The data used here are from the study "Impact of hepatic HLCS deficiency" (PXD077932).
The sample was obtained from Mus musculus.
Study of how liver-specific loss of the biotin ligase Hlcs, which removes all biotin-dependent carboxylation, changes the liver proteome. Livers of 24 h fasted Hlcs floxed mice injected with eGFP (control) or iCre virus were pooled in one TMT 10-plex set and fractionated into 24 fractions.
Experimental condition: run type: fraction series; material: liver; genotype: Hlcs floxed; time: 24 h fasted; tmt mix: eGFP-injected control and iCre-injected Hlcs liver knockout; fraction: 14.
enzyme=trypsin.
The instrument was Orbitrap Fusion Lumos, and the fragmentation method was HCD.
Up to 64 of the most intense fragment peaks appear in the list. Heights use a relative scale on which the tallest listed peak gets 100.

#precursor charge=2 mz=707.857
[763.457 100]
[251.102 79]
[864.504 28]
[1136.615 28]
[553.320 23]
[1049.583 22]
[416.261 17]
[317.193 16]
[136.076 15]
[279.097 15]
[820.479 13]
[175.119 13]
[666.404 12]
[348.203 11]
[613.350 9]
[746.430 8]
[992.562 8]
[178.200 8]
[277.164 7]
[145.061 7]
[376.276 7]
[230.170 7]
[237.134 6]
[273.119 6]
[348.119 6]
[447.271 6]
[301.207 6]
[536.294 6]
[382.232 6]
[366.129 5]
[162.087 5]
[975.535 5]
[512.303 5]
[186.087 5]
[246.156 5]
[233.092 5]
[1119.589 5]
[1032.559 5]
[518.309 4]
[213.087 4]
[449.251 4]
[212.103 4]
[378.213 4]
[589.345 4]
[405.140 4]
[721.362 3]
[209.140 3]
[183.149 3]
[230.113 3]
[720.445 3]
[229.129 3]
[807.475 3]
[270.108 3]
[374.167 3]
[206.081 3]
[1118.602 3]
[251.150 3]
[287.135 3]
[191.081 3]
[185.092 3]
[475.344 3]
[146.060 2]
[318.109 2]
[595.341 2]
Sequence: DYSGQTPLHVAAR (prob. 0.99)
Modified residues: none | Molecular formula: C61H95N19O20 | Theoretical neutral mass: 1413.7001 Da | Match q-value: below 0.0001 | From protein: 60 kDa lysophospholipase (Aspg, A0JNU3) | Neutral mass: 1413.699 Da
Ion assignments:
- y1, 175.119
- y2, 246.156
- y3, 317.193
- y4, 416.261
- y5, 553.320
- y6, 666.404
- y7, 763.457
- y7 2+, 382.232
- y8, 864.504
- y9, 992.562
- y10, 1049.583
- y11, 1136.615
- b2, 279.097
- b3, 366.129
- y2-NH3, 229.129
- y5-NH3, 536.294
- y7-NH3, 746.430
- y9-NH3, 975.535
- y10-NH3, 1032.559
- y11-H2O, 1118.602
- y11-NH3, 1119.589
- b3-H2O, 348.119
- b4-H2O, 405.140
- a2, 251.102
- int SG, 145.061
- int GQ, 186.087
- int HV-CO, 209.140
- int QT-H2O, 212.103
- int QT, 230.113
- int HV, 237.134
- int LH, 251.150
- int SGQ, 273.119
- int GQT, 287.135
- int PLH, 348.203
- int SGQT, 374.167
- int PLHV, 447.271
- int TPLH, 449.251
- int PLHVA, 518.309
- int PLHVAA, 589.345
- Y immonium, 136.076